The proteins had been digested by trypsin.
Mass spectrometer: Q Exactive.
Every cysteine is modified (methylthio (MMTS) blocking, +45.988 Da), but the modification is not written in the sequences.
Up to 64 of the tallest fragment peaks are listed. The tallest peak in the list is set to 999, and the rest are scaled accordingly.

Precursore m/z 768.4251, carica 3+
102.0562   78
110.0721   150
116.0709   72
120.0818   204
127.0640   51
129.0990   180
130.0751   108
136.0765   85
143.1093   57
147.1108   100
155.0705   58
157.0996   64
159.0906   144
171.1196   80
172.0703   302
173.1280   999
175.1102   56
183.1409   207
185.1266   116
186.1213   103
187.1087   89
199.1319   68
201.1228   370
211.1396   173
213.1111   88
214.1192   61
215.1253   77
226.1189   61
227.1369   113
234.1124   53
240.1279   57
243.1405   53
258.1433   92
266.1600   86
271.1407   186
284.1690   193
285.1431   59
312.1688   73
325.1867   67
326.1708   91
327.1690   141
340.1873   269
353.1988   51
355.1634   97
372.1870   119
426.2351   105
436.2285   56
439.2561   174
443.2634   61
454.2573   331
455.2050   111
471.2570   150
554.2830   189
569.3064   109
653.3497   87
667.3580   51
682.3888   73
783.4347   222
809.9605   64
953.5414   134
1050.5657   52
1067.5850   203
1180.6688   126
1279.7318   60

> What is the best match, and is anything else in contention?
* SLGNVVDPLEVINGITLDGLHK - very strong, 99%

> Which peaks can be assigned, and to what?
{"Imm-E": 102.0562, "Imm-H": 110.0721, "y1": 147.1108, "internal GN": 172.0703, "a2": 173.1280, "y3++": 199.1319, "b2": 201.1228, "internal NV": 214.1192, "b3": 258.1433, "y2-H2O": 266.1600, "internal GNV": 271.1407, "y2": 284.1690, "internal DPL": 326.1708, "internal PLE": 340.1873, "b4-NH3": 355.1634, "b4": 372.1870, "internal PLEV": 439.2561, "a5": 443.2634, "b5": 471.2570, "y5": 569.3064, "y6": 682.3888, "y7": 783.4347, "y15++": 809.9605, "y9": 953.5414, "y10-NH3": 1050.5657, "y10": 1067.5850, "y11": 1180.6688, "y12": 1279.7318}

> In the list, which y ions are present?
y1, y2, y3, y5, y6, y7, y9, y10, y11, y12 and y15.

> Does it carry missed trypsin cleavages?
No missed sites.